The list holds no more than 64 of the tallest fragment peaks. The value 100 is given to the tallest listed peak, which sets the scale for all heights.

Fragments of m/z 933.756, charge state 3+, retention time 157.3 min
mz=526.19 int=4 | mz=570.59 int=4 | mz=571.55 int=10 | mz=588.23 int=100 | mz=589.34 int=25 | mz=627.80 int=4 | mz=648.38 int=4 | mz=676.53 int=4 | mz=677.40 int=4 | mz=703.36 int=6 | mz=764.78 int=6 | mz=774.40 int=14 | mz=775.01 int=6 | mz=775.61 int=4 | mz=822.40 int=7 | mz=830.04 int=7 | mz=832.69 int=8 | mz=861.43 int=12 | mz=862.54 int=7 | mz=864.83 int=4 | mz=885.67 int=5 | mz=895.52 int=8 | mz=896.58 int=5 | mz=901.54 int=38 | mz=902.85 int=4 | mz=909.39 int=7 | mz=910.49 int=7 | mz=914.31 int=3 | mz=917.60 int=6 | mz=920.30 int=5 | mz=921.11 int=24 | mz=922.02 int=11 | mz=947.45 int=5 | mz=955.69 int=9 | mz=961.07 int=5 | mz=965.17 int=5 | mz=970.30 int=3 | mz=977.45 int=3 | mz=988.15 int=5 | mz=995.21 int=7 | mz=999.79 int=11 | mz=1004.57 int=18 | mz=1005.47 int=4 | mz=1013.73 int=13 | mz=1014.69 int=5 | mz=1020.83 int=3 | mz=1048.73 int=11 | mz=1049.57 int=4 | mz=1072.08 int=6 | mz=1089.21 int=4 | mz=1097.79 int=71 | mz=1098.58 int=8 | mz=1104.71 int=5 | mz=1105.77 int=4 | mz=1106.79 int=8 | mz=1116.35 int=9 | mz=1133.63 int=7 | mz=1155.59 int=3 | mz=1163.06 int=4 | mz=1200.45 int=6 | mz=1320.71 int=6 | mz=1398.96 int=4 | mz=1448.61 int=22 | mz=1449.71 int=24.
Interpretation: (tmt)-ATETAEEEDDQPLS(ph)LSWPTNTR
Confidence: fairly high, 85%
Monoisotopic mass: 2798.2487 Da
From protein: Sodium/potassium/calcium exchanger 2 (Slc24a2, Q8BUN9)
Position in protein: 452-473
Protein's organism: Mus musculus
Stretches of unproven order: A1-A5, E6-D10, P12-L13, S14-L15, P18-R22
Peak assignments:
ion	m/z
y5	588.23
y6	774.40
y7	861.43
y9++	571.55
y11++	676.53
y17++	1048.73
b5	703.36
b10	1320.71
b11	1448.61
b13++	830.04
b16++	1013.73
b15-H3PO4++	921.11
b16-H2O++	1004.57
b17-H2O++	1097.79
prec-H3PO4+++	901.54
y5 13C	589.34
y7 13C	862.54
b11 13C	1449.71

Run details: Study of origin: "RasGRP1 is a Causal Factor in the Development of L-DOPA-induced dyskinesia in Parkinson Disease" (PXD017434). organism=Mus musculus. Experimental condition: material: striatum; treatment: L-DOPA; extract: phosphopeptide enrichment (Fe-NTA). Protein cleavage by trypsin. Recorded with CID fragmentation (instrument: Orbitrap Fusion). The fragment scans are low resolution (about ±0.5 m/z).